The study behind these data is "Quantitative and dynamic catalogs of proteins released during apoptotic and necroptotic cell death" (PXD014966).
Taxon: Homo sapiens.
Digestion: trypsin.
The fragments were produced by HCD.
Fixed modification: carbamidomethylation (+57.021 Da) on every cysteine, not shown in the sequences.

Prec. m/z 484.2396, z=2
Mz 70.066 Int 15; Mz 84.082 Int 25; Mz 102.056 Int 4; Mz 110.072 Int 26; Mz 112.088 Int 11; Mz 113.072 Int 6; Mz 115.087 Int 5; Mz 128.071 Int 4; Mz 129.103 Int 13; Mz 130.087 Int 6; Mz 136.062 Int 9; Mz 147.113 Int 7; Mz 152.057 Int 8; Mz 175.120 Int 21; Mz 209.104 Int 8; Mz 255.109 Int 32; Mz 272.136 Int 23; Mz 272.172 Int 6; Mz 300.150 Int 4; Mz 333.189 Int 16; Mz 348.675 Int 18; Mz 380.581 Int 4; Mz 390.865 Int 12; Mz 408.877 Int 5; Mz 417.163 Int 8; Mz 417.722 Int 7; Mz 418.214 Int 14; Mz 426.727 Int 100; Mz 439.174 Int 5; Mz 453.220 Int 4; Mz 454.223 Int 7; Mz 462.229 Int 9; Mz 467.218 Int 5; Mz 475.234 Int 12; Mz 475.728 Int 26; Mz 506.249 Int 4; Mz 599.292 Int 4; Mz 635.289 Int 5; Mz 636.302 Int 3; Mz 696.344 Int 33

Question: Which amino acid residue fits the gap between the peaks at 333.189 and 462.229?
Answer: The match is glutamate (E): gap 129.040, residue mass 129.043.

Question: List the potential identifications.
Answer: DRPHEGTR
Match probability: 0.99

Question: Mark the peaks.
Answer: 70.07: imm P, 102.06: imm E, 110.07: imm H, 112.09: imm R-NH3, 175.12: y1, 255.11: b2-NH3, 272.14: b2, 300.15: y5^2, 333.19: y3, 348.68: y6^2, 417.72: y7-H2O^2, 418.21: y7-NH3^2, 426.73: y7^2, 462.23: y4, 475.23: prec-H2O^2, 475.73: prec-NH3^2, 506.25: b4, 599.29: y5, 635.29: b5, 696.34: y6

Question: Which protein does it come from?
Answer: Coronin-1A (CORO1A, P31146), residues 215 to 222.

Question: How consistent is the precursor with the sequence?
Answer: Computed m/z 484.2388, giving +1.6 ppm error.

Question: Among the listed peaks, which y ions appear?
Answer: y1, y3, y4, y5, y6 and y7.

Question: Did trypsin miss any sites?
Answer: Missed cleavages: none.